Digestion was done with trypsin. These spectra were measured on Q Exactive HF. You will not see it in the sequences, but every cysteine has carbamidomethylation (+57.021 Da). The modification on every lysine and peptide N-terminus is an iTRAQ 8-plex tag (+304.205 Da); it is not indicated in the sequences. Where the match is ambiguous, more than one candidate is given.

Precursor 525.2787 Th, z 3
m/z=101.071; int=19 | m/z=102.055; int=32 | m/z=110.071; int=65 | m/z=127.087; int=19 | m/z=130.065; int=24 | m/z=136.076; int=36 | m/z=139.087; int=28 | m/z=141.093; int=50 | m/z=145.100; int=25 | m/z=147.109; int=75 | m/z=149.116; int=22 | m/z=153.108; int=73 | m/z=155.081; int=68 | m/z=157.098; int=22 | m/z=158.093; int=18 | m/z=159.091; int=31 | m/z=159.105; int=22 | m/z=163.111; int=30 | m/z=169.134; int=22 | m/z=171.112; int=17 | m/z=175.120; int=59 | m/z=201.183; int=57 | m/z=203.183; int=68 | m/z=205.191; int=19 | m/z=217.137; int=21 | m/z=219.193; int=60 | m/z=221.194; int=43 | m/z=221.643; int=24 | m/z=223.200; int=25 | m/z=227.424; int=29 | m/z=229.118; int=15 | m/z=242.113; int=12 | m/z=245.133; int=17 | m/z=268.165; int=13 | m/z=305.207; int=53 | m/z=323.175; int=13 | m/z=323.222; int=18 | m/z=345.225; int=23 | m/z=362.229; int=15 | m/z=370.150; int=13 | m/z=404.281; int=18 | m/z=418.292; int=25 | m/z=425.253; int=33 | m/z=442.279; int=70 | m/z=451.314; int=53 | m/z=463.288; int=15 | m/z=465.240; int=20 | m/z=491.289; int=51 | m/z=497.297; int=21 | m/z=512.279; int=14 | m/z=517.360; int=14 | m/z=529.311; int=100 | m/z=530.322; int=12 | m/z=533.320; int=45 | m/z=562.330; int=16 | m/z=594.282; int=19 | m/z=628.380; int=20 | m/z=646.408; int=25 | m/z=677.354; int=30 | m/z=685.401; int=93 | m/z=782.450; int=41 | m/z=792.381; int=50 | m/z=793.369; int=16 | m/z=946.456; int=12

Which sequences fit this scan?
WADDPGVSPGIR
Assignment confidence: 99%

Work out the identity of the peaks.
* 175.12 = y1
* 345.23 = y3
* 442.28 = y4
* 221.64 = y4++
* 529.31 = y5
* 628.38 = y6
* 685.40 = y7
* 782.45 = y8
* 491.29 = b1
* 562.33 = b2
* 677.35 = b3
* 792.38 = b4
* 946.46 = b6
* 158.09 = y1-NH3
* 425.25 = y4-NH3
* 512.28 = y5-NH3
* 242.11 = SPG internal
* 268.17 = PGI internal
* 159.09 = imm. W

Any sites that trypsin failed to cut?
Zero missed sites.

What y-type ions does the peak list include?
y1, y3, y4, y5, y6, y7 and y8.

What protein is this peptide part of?
LIM domain-containing protein 1 (LIMD1, A0A452F0Y1), residues 189 to 200 (other genes whose proteins hold it: 1).